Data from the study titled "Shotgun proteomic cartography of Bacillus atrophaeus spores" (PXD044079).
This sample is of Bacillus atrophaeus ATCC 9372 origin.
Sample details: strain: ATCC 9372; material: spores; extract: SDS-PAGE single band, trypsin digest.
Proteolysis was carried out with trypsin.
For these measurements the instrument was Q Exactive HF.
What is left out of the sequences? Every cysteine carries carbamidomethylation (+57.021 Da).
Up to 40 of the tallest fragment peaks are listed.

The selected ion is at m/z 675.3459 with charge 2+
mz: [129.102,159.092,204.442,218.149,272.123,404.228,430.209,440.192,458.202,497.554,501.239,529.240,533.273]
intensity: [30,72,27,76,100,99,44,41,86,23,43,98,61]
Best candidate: EVWNYNVNLAK
Reliability: uncertain, 60%
Measured neutral mass: 1348.677 Da
Explained peaks: 129.10 y1-H2O+, 159.09 immonium W, 218.15 y2+, 529.24 b4+